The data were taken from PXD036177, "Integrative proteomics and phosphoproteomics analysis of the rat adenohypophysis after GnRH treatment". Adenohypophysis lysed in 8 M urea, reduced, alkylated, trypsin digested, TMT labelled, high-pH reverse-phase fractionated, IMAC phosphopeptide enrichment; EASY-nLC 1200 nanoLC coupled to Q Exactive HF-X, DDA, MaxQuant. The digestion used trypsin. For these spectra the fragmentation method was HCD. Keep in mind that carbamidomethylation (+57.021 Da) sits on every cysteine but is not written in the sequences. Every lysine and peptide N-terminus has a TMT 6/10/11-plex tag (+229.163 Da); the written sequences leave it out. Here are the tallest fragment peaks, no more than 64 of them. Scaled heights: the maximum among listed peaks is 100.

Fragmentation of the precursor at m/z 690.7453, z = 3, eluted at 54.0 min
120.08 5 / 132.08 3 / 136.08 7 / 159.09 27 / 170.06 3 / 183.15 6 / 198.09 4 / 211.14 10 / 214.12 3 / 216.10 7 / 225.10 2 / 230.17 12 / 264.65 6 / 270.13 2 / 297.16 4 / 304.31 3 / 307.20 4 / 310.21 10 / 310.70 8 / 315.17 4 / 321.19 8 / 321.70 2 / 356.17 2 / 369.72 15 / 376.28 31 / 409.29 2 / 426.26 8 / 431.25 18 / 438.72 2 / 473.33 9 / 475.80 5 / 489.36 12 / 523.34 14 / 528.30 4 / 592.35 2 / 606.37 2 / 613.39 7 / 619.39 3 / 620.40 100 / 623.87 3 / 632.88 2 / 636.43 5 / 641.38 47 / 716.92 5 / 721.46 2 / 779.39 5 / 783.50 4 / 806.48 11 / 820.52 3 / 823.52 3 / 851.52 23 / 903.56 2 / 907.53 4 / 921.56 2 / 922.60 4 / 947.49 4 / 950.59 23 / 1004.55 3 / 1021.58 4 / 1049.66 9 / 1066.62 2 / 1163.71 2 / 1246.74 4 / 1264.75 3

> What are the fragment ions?
376.28 y1 +K; 523.34 y2 +F; 620.40 y3 +P; 310.70 y3^2+; 806.48 y4 +W; 907.53 y5 +T; 1021.58 y6 +N; 431.25 b2 +SN; 528.30 b3 +P; 641.38 b4 +L; 851.52 b6 +PL; 950.59 b7 +V; 1049.66 b8 +V; 1163.71 b9 +N; 1264.75 b10 +T; 1004.55 y6-NH3; 1246.74 b10-H2O; 613.39 a4; 823.52 a6; 922.60 a7; 183.15 internal-PL-CO; 198.09 internal-NT-H2O; 211.14 internal-PL; 214.12 internal-VN; 216.10 internal-NT; 297.16 internal-VNT-H2O; 310.21 internal-PLV; 315.17 internal-VNT; 409.29 internal-PLVV; 120.08 imm. F; 159.09 imm. W; 230.17 cleaved tag

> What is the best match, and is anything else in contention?
SNPLPLVVNTWPFK [99%]

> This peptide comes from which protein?
N(4)-(Beta-N-acetylglucosaminyl)-L-asparaginase (Aga, P30919), residues 24 to 37.